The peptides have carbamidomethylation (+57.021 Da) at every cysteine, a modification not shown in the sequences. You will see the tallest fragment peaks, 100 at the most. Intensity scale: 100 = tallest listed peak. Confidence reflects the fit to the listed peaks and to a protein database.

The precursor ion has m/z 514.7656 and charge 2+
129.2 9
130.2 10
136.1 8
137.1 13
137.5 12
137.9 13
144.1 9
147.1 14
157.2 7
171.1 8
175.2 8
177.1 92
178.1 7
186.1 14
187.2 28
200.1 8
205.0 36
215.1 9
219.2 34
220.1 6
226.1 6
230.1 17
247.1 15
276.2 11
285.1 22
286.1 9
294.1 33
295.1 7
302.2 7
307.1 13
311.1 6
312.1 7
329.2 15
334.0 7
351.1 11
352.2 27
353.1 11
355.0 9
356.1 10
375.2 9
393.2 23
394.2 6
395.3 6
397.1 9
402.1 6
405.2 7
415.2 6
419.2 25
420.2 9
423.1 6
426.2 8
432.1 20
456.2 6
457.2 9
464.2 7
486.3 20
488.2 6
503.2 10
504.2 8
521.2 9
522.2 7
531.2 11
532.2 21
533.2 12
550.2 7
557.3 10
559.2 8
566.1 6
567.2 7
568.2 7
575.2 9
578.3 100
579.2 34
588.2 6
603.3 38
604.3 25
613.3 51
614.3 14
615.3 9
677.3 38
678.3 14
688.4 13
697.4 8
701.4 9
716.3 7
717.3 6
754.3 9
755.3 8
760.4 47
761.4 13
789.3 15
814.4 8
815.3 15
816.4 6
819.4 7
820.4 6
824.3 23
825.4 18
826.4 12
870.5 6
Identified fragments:
147.1: y1
294.1: y2
393.2: y3
521.2: y4
578.3: y5
677.3: y6
824.3: y7
486.3: y8²⁺
205.0: b2
352.2: b3
375.2: y3-H2O
177.1: a2
423.1: a4
394.2: y3 M+1
579.2: y5 M+1
678.3: y6 M+1
What it could be:
#1 GFFVGQVM(ox)K, 99%
PTMs: oxidation on M8; Error: +0.5 ppm; Backbone bonds with an ion: 8 of 8; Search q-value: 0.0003; From protein: Aspartyl/glutamyl-tRNA(Asn/Gln) amidotransferase subunit B (gatB, Q10XY9); Position in protein: 465-473; Order not shown by the fragments: none

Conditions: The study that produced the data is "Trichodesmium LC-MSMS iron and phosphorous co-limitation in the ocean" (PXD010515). Sample organism: Trichodesmium erythraeum IMS101. The sample: strain: IMS101. Enzymatic digestion was performed using trypsin. Instrument for these spectra: Orbitrap Fusion. The fragment scans are low resolution (about ±0.5 m/z).